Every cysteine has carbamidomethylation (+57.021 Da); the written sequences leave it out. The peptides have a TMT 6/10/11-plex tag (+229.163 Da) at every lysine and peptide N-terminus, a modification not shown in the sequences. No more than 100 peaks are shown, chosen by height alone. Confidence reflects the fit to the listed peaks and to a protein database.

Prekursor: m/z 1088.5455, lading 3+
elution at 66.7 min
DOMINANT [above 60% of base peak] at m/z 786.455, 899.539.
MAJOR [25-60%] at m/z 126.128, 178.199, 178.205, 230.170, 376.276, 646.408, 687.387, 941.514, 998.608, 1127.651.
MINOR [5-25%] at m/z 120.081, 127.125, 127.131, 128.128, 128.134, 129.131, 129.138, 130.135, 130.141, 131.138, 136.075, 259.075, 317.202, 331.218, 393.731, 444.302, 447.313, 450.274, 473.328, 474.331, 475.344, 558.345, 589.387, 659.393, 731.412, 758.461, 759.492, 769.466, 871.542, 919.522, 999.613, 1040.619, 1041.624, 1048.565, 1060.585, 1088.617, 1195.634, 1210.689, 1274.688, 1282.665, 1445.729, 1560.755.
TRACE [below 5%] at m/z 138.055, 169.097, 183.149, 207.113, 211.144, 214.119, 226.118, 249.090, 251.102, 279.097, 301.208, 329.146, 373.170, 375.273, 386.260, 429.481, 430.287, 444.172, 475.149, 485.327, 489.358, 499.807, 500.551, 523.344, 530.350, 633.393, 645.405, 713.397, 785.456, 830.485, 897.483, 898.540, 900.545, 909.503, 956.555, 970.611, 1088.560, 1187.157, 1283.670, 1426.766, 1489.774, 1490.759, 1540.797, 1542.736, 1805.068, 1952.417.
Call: SIQEVLVEM[Oxidation]TDGGVDYSFECIGNVK (near certain, 99%)
Chemical formula: C136[13C]8H229N31[15N]2O48S2
Monoisotopic mass: 3262.6143 Da
Error: +0.1 ppm
Intensity explained: 73%
Bond coverage: 21 of 24
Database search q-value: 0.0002
Source protein: Alcohol dehydrogenase class-3 (Adh5, P28474)
Protein positions: 249-273
Residues the ladder does not order: T10-D11, G12-V14
Peak identities: 899.539 = b6+, 786.455 = b5+, 998.608 = b7+, 376.276 = y1+, 687.387 = b4+, 646.408 = y4+, 1127.651 = b8+, 230.170 = whole tag, 126.128 = reporter ion, 1282.665 = y9+, 1195.634 = y8+, 1048.565 = y7+, 128.128 = reporter ion, 130.135 = reporter ion, 919.522 = y6+, 127.131 = reporter ion, 475.344 = y2+, 1560.755 = y11+, 759.492 = y5+, 589.387 = y3+, 558.345 = b3+, 130.141 = reporter ion, 128.134 = reporter ion, 758.461 = a5+, 131.138 = reporter ion, 129.138 = reporter ion, 1445.729 = y10+, 127.125 = reporter ion, 120.081 = immonium F, 129.131 = reporter ion, 136.075 = immonium Y, 999.613 = b7+ 13C, 317.202 = b1+, 1274.688 = b9+, 871.542 = a6+, 659.393 = a4+, 1210.689 = b9-CH4SO+, 1426.766 = b11-CH4SO+, 900.545 = b6+ 13C, 430.287 = b2+, 1283.670 = y9+ 13C, 249.090 = internal M[Oxidation]T, 1540.797 = b13-CH4SO+, 1490.759 = b11+, 970.611 = a7+, 251.102 = internal YS, 1542.736 = y11-H2O+, 329.146 = internal DGGV, 279.097 = internal DY, 530.350 = a3+, 214.119 = internal NV

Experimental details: Sample source (organism): Mus musculus. Recorded for this sample: run type: fraction series; material: liver; genotype: Hlcs floxed; time: 24 h fasted; tmt mix: eGFP-injected control and iCre-injected Hlcs liver knockout; fraction: 2. Protein digestion was performed with trypsin. The instrument was Orbitrap Fusion Lumos, and the fragmentation method was HCD.